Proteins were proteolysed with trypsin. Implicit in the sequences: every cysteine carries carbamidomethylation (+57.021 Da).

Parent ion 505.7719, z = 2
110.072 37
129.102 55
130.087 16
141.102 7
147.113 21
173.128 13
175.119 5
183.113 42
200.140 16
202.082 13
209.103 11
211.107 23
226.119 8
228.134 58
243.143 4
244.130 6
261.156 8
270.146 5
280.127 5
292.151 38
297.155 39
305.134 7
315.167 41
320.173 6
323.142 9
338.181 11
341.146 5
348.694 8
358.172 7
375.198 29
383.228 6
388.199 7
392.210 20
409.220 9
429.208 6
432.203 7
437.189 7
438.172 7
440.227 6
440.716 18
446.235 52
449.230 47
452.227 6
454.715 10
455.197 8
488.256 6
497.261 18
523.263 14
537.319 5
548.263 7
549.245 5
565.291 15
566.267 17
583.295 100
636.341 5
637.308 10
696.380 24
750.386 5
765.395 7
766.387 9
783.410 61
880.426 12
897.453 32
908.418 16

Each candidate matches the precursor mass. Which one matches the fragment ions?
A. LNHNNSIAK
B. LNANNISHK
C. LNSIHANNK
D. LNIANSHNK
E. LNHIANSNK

Choice C (LNSIHANNK). Series b and y, matched ions: 6 for A, 6 for B, 16 for C, 8 for D and 8 for E.

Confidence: secure, 99%
Fragment annotation: 147.113 y1, 261.156 y2, 375.198 y3, 446.235 y4, 583.295 y5, 292.151 y5++, 696.380 y6, 348.694 y6++, 783.410 y7, 392.210 y7++, 897.453 y8, 449.230 y8++, 228.134 b2, 315.167 b3, 636.341 b6, 750.386 b7, 129.102 y1-H2O, 130.087 y1-NH3, 243.143 y2-H2O, 244.130 y2-NH3, 358.172 y3-NH3, 429.208 y4-NH3, 566.267 y5-NH3, 765.395 y7-H2O, 766.387 y7-NH3, 880.426 y8-NH3, 440.227 y8-H2O++, 440.716 y8-NH3++, 211.107 b2-NH3, 297.155 b3-H2O, 200.140 a2, 497.261 precursor-NH3++, 202.082 int. NS, 209.103 int. HA, 320.173 int. SIH-H2O, 338.181 int. SIH, 409.220 int. SIHA, 437.189 int. HANN, 452.227 int. NSIH, 110.072 imm(H)